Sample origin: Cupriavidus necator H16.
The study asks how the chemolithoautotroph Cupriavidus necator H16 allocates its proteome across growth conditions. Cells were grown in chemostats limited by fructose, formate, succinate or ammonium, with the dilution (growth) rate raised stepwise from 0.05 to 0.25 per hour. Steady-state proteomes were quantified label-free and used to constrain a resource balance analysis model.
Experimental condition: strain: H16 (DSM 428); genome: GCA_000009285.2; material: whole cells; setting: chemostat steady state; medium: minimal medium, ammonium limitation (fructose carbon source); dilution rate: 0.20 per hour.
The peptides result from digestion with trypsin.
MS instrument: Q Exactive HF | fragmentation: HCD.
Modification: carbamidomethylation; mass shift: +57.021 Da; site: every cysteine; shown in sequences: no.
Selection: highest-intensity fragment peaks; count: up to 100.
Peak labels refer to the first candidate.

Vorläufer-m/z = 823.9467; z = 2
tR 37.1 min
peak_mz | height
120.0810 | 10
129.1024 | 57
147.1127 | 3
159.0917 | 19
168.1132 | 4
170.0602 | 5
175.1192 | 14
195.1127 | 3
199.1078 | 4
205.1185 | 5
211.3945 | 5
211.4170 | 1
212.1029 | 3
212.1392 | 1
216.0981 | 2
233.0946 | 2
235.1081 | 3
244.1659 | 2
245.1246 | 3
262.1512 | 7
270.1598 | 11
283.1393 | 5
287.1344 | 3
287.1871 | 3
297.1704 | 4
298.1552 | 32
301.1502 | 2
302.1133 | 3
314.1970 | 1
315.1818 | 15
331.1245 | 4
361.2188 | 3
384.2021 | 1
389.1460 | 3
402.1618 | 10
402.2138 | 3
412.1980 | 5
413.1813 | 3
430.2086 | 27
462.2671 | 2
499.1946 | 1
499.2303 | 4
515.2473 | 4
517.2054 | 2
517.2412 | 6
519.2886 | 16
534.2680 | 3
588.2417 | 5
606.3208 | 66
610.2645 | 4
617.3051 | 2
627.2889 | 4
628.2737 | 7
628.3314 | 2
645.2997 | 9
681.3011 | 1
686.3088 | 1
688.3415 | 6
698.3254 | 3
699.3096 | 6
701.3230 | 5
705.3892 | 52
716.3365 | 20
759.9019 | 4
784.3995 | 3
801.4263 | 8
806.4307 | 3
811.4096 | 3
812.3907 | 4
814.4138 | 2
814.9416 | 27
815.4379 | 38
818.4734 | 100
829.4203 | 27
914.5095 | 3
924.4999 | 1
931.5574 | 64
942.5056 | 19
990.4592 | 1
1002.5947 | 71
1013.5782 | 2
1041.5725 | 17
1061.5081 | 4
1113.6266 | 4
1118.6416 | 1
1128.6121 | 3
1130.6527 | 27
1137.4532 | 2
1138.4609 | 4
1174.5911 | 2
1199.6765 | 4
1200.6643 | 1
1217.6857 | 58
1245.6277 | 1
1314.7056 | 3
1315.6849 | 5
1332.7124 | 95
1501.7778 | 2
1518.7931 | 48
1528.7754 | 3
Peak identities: 175.1192 = y1; 262.1512 = y2; 361.2188 = y3; 462.2671 = y4; 519.2886 = y5; 606.3208 = y6; 705.3892 = y7; 818.4734 = y8; 931.5574 = y9; 1002.5947 = y10; 1130.6527 = y11; 1217.6857 = y12; 1332.7124 = y13; 1518.7931 = y14; 759.9019 = y14^2+; 315.1818 = b2; 430.2086 = b3; 517.2412 = b4; 645.2997 = b5; 716.3365 = b6; 829.4203 = b7; 942.5056 = b8; 1041.5725 = b9; 1128.6121 = b10; 245.1246 = y2-17; 1113.6266 = y11-17; 1199.6765 = y12-18; 1200.6643 = y12-17; 1314.7056 = y13-18; 1315.6849 = y13-17; 1501.7778 = y14-17; 297.1704 = b2-18; 298.1552 = b2-17; 412.1980 = b3-18; 413.1813 = b3-17; 499.2303 = b4-18; 627.2889 = b5-18; 628.2737 = b5-17; 698.3254 = b6-18; 699.3096 = b6-17; 811.4096 = b7-18; 812.3907 = b7-17; 924.4999 = b8-18; 287.1871 = a2; 402.2138 = a3; 617.3051 = a5; 688.3415 = a6; 801.4263 = a7; 914.5095 = a8; 1013.5782 = a9; 814.9416 = p-18^2+; 815.4379 = p-17^2+; 216.0981 = internal SQ; 287.1344 = internal SQA; 302.1133 = internal WD; 331.1245 = internal DSQ; 389.1460 = internal WDS; 402.1618 = internal DSQA; 517.2054 = internal WDSQ; 159.0917 = imm(W)
Shortlist:
1) KWDSQAILVSGTVSR (prob. 99%)
Formula: C72H119N21O23 | Theoretical neutral mass: 1645.8788 Da | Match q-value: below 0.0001 | From protein: Hypothetical lipoprotein (H16_B2304, Q0JYT8) | Location: 72-86 | Species: Cupriavidus necator | Precursor neutral mass: 1645.879 Da